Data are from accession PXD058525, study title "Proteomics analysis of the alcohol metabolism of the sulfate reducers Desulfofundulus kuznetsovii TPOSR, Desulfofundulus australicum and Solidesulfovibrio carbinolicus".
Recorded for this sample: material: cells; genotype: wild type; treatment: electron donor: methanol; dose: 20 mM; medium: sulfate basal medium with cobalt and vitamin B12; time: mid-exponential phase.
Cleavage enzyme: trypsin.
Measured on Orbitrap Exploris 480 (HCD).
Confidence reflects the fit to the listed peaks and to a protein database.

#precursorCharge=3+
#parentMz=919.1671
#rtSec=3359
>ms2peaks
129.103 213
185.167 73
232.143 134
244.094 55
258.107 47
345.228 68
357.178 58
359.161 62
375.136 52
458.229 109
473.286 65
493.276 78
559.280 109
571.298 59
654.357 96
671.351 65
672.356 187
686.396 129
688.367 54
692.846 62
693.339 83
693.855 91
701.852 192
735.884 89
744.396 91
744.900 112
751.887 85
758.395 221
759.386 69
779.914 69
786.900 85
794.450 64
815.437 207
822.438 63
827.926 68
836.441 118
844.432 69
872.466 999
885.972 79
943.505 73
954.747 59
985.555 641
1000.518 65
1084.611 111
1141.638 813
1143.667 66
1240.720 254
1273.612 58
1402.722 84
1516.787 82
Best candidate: DDKVTIKDLMNELVGVIGENVQIGR
Probability: 99%
Mods: none
Chemical formula: C118H203N33O40S
Mass error: +7.6 ppm
Matched intensity: 75%
Backbone bonds with an ion: 15 of 24
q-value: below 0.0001
Protein match: Elongation factor Ts (tsf, A0A4V0YQI2)
Location: 166-190
Residues the ladder does not order: D1-K3, K7-E12, N20-V21, G24-R25
Fragment annotation:
- 232.143: y2
- 244.094: int NE
- 345.228: y3
- 357.178: int NEL
- 359.161: b3
- 375.136: int MNE
- 458.229: b4
- 473.286: y4
- 493.276: y9++
- 559.280: b5
- 571.298: b10-H2O++
- 654.357: b6-H2O
- 672.356: b6
- 686.396: y6
- 692.846: b12-H2O++
- 693.339: b12-NH3++
- 701.852: b12++
- 758.395: b13++
- 815.437: y7
- 827.926: b15-NH3++
- 836.441: b15++
- 872.466: y8
- 885.972: b16++
- 985.555: y9
- 1084.611: y10
- 1141.638: y11
- 1240.720: y12
- 1402.722: b12